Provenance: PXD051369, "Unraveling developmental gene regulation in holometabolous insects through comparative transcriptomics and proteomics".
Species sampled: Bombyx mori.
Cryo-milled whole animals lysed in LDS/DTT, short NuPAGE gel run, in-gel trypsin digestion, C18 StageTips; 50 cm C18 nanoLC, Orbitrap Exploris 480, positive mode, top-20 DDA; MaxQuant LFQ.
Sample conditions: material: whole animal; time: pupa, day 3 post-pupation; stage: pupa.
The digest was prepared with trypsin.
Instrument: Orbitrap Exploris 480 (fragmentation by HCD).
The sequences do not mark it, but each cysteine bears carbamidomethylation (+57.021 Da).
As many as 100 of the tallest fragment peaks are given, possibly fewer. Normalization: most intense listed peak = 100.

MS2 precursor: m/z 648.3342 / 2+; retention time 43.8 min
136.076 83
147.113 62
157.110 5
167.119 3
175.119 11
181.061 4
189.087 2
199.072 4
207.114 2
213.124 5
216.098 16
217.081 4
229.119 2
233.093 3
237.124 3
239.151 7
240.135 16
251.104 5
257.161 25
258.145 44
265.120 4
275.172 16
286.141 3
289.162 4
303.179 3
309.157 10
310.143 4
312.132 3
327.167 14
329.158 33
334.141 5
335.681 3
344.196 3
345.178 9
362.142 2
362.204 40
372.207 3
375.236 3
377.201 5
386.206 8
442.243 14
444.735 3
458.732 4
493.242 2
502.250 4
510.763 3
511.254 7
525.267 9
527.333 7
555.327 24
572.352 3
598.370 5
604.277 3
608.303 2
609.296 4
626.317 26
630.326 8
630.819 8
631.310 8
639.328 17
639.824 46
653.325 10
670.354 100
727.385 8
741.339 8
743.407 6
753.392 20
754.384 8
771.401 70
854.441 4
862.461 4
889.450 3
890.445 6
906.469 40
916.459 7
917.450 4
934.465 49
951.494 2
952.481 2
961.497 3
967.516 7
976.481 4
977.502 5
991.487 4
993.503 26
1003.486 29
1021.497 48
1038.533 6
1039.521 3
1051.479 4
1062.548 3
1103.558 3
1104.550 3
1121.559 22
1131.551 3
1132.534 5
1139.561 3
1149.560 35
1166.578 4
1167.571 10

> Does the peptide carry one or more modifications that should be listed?
Negative.

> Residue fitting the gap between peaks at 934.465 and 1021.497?
The gap amounts to 87.032; the matching residue is serine (S) at residue mass 87.032.

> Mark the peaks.
147.113 is y1, 275.172 is y2, 362.204 is y3, 525.267 is y4, 626.317 is y5, 741.339 is y6, 967.516 is y8, 1139.561 is y10, 329.158 is b3, 442.243 is b4, 555.327 is b5, 670.354 is b6, 335.681 is b6 2+, 771.401 is b7, 386.206 is b7 2+, 934.465 is b8, 1021.497 is b9, 511.254 is b9 2+, 1149.560 is b10, 257.161 is y2-H2O, 258.145 is y2-NH3, 344.196 is y3-H2O, 345.178 is y3-NH3, 608.303 is y5-H2O, 609.296 is y5-NH3, 1121.559 is y10-H2O, 312.132 is b3-NH3, 653.325 is b6-NH3, 327.167 is b6-NH3 2+, 753.392 is b7-H2O, 377.201 is b7-H2O 2+, 916.459 is b8-H2O, 458.732 is b8-H2O 2+, 1003.486 is b9-H2O, 502.250 is b9-H2O 2+, 1131.551 is b10-H2O, 1132.534 is b10-NH3, 527.333 is a5, 743.407 is a7, 906.469 is a8, 993.503 is a9, 639.328 is parent-H2O 2+, 639.824 is parent-NH3 2+, 189.087 is internal DT-CO, 199.072 is internal DT-H2O, 216.098 is internal SQ, 217.081 is internal DT, 229.119 is internal DI, 233.093 is internal YS-H2O, 237.124 is internal TY-CO, 251.104 is internal YS, 265.120 is internal TY, 286.141 is internal GDI, 136.076 is imm Y

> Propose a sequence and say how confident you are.
1. RGDIIDTYSQK 99%

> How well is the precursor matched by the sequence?
The calculated m/z equals 648.3331; accordingly, the error equals +1.6 ppm.

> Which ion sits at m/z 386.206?
The m/z 386.206 peak is b7 2+, meaning the first 7 residues (RGDIIDT), charge 2+.